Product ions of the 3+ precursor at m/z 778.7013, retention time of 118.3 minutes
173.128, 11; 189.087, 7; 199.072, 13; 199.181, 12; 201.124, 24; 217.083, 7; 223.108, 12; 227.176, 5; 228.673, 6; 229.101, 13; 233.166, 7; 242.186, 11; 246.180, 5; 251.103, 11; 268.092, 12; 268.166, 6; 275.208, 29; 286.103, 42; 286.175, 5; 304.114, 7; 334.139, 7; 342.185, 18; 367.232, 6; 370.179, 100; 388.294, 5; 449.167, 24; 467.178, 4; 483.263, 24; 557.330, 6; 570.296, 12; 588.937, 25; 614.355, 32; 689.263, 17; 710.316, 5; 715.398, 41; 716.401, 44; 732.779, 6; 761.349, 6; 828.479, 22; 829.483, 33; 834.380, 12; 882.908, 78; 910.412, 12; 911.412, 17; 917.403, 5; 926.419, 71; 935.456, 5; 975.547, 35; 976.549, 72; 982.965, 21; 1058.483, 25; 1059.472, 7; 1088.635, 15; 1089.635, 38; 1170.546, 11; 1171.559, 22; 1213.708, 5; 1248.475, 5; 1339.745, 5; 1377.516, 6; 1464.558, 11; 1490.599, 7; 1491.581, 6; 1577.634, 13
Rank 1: C(pyrocam)IILSPFC(cam)GRPDC(cam)EEEIKK (tentative, 40%)
Precursor neutral mass: 2333.082 Da
Annotation:
m/z 370.179: b3
m/z 882.908: y14++
m/z 926.419: y15++
m/z 275.208: y2
m/z 483.263: b4
m/z 982.965: y16++
m/z 342.185: a3
m/z 229.101: a2
m/z 834.380: y13++
m/z 570.296: b5
m/z 1170.546: b10-NH3
m/z 935.456: y7
m/z 388.294: y3

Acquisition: The sample originates from Caenorhabditis elegans. Experimental condition: material: whole animals, neuronal proteins labelled by TurboID; genotype: pan-neuronal pkc-1(A160E) gain of function; pan-neuronal TurboID; time: young adult; extract: streptavidin-enriched proteins, total peptides. The digestion used trypsin. MS/MS on Q Exactive HF, fragmentation by HCD.